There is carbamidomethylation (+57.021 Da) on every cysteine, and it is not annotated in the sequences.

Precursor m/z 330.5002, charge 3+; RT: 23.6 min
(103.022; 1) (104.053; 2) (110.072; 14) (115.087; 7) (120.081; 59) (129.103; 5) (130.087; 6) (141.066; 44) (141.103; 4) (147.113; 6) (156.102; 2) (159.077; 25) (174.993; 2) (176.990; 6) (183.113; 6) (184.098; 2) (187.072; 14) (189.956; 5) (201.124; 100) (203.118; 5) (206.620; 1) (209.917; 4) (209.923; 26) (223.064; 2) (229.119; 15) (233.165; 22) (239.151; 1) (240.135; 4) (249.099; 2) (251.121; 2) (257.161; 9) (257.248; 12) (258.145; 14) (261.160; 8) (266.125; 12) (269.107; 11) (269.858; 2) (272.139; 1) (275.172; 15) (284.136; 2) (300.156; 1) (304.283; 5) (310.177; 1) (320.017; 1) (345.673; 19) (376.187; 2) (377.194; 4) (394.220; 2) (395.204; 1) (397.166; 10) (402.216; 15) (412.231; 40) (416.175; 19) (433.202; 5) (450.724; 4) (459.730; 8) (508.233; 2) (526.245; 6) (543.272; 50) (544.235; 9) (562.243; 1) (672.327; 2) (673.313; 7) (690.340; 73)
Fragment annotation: 147.113 y1; 275.172 y2; 412.231 y3; 206.620 y3++; 543.272 y4; 272.139 y4++; 690.340 y5; 345.673 y5++; 402.216 y6++; 459.730 y7++; 187.072 b2; 300.156 b3; 129.103 y1-H2O; 130.087 y1-NH3; 257.161 y2-H2O; 258.145 y2-NH3; 394.220 y3-H2O; 395.204 y3-NH3; 526.245 y4-NH3; 673.313 y5-NH3; 450.724 y7-H2O++; 159.077 a2; 201.124 int DL-CO; 229.119 int DL; 233.165 int LF-CO; 261.160 int LF; 266.125 int HQ; 269.107 int MH; 376.187 int DLF; 397.166 int MHQ; 416.175 int FMH; 544.235 int FMHQ; 104.053 immonium M; 110.072 immonium H; 120.081 immonium F
Peptide: ADLFMHQK, probability 99%
Calculated mass: 988.4800 Da
Share of listed intensity explained: 79%
Protein: Zinc finger protein 664 (ZNF664, Q8N3J9)
Residues: 16-23
Protein's organism: Homo sapiens
Stretches of unproven order: none

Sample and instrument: Source organism: Homo sapiens. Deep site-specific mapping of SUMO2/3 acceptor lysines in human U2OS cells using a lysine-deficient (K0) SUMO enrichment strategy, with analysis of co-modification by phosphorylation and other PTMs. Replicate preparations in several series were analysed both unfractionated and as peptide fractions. The sample: strain: U2OS; material: cells; method: Q Exactive HF; fraction: F2. Enzyme used for proteolysis: trypsin. Spectra were acquired by HCD fragmentation.